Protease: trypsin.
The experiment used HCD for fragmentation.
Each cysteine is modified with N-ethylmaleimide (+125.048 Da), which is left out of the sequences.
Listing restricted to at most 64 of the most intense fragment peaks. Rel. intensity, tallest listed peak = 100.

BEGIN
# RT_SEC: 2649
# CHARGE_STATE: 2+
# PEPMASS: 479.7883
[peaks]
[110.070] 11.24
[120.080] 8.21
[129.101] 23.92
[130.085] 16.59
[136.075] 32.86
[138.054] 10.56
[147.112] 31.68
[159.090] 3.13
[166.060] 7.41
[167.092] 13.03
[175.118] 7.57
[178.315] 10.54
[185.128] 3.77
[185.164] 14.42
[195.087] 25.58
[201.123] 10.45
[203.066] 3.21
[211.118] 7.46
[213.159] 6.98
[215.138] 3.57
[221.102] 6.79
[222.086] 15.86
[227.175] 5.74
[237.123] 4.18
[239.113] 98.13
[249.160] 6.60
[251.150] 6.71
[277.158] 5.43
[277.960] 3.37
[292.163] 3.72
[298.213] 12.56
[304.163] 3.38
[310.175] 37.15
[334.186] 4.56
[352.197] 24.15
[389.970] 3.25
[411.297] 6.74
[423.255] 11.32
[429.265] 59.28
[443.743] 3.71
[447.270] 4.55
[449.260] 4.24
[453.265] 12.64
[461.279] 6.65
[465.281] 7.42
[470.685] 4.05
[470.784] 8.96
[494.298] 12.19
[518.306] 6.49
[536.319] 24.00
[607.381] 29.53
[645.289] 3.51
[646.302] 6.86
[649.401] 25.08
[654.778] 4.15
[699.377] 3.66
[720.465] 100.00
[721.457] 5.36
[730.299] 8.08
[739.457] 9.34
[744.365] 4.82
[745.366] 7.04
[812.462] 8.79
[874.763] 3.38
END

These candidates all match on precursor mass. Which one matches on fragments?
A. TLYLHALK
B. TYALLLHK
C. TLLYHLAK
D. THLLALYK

THLLALYK, candidate D. Matched ions (b and y): 5 for A, 3 for B, 4 for C and 13 for D.

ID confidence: 0.99
Annotated peaks: y1 at 147.112, y2 at 310.175, y3 at 423.255, y4 at 494.298, y5 at 607.381, y6 at 720.465, y7(2+) at 429.265, b2 at 239.113, b3 at 352.197, b4 at 465.281, b5 at 536.319, b6 at 649.401, b7 at 812.462, y1-H2O at 129.101, y1-NH3 at 130.085, y2-H2O at 292.163, b2-H2O at 221.102, b3-H2O at 334.186, b4-H2O at 447.270, b5-H2O at 518.306, a2 at 211.118, prec-H2O(2+) at 470.784, int(LA) at 185.128, int(LL) at 227.175, int(HL) at 251.150, int(LLA) at 298.213, int(LLAL) at 411.297, immonium H at 110.070, immonium Y at 136.075